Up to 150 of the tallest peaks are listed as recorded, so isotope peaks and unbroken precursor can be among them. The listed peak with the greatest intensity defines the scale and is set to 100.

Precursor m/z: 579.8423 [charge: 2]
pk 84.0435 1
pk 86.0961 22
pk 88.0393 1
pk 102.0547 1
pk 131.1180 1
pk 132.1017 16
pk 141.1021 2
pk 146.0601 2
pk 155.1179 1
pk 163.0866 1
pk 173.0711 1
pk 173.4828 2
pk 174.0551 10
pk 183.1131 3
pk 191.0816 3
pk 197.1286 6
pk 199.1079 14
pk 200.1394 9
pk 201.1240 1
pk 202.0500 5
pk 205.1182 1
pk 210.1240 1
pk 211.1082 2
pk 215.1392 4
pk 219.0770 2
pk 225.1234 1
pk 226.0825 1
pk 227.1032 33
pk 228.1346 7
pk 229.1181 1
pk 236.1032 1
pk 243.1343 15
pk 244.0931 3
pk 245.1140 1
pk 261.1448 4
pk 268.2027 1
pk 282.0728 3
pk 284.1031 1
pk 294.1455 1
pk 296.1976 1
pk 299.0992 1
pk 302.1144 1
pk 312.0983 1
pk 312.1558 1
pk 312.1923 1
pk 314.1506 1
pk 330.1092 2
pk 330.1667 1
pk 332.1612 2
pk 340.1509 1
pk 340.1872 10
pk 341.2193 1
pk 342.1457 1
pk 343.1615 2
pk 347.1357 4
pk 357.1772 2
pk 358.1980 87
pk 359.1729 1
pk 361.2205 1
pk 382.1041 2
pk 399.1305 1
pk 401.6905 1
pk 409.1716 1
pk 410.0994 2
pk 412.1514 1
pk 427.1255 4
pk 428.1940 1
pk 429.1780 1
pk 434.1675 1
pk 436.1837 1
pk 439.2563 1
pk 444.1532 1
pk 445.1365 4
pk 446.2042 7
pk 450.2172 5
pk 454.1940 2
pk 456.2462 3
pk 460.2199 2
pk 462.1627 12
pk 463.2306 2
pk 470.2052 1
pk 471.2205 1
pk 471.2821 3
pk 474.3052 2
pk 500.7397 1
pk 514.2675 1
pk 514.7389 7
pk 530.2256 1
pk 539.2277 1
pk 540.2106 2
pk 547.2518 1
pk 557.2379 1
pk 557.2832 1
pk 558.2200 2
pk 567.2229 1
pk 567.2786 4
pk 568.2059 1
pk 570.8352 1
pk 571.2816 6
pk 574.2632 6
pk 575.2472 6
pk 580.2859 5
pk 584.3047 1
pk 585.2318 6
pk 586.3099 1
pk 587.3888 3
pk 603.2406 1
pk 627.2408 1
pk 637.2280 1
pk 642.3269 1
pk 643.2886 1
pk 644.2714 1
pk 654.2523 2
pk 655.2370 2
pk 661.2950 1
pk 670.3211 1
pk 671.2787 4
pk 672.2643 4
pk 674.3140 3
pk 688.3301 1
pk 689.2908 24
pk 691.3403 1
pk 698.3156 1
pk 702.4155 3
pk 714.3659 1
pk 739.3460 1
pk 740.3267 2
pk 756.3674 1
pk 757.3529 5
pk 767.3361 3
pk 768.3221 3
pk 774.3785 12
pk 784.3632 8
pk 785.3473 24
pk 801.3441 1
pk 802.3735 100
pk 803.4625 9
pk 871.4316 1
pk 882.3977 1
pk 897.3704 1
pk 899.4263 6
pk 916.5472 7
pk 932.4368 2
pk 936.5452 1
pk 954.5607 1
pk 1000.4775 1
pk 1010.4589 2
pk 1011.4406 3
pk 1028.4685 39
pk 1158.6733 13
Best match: EIITDLLRSV (prob. 90%)
Elemental formula: C51H91N13O17
Mass error: +3.8 ppm
Share of listed intensity explained: 12%
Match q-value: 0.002
Observed mass: 1157.670 Da
Order not fixed by the main ion series: E1-I2, S9-V10
Peaks accounted for: y2 (205.1182), y3 (361.2205), y4 (474.3052), y5 (587.3888), y6 (702.4155), y7 (803.4625), y8 (916.5472), b2 (243.1343), b8 (954.5607), b2-H2O (225.1234), b4-H2O (439.2563), b8-H2O (936.5452), a1 (102.0547), a2 (215.1392), precursor-H2O++ (570.8352), precursor (1158.6733), E-H2O immonium (84.0435), L/I immonium (86.0961), D immonium (88.0393)

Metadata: Sample origin: Homo sapiens. Keep in mind that nobody digested this sample with a protease before measuring it. The instrument was Orbitrap Fusion.